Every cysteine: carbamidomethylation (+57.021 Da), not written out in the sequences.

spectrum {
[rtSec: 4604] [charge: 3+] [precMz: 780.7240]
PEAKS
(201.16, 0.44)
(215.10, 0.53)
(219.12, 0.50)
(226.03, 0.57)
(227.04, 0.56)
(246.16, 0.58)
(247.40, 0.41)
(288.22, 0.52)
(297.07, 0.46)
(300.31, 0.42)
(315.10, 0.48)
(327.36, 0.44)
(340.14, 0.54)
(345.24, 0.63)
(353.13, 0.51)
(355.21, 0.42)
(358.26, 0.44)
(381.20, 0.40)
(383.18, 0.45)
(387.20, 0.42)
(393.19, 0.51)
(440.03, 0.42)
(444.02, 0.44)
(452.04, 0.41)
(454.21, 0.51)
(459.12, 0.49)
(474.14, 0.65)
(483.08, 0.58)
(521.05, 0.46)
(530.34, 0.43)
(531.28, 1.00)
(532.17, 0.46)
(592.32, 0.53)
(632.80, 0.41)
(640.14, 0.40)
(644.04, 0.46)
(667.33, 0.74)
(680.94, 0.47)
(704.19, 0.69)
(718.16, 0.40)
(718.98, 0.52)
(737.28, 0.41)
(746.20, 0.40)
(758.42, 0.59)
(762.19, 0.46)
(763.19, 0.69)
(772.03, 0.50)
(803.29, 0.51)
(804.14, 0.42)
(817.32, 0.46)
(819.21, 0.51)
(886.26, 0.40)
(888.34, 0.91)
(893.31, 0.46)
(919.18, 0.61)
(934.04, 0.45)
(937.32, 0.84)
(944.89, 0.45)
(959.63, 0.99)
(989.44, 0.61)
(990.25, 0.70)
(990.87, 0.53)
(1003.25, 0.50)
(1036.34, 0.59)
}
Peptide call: ADAM[+15.9949]NMLGVAYEVAAILDTEVK
Chance of being right: 50%
Next best: ADAMNM[+15.9949]LGVAYEVAAILDTEVK [40%]
The doubt is over which residue is modified.
From protein: Phenylalanine--tRNA ligase beta subunit (pheT, P17922)
Position in protein: 174-195
Taxon: Bacillus subtilis
Measured neutral mass: 2339.150 Da
Identified fragments (top candidate):
246.16	y(2)+
704.19	y(6)+
817.32	y(7)+
888.34	y(8)+
763.19	b(7)+
919.18	b(9)+
990.25	b(10)+
762.19	b(15)++

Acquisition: The sample is from Bacillus subtilis subsp. subtilis NCIB 3610 = ATCC 6051 = DSM 10. Time-resolved study of metabolic remodeling during pellicle biofilm development in Bacillus subtilis, combining metabolomics, transcriptomics and proteomics. Biofilm cells were sampled at time points from 8 to 32 hours of growth; these runs are proteomic analyses of late biofilm time points. Conditions of this sample: strain: NCIB 3610; material: pellicle biofilm cells; time: 28 h. Digestion enzyme: trypsin. Fragmentation used: HCD. Fragment m/z values are accurate only to about 0.5.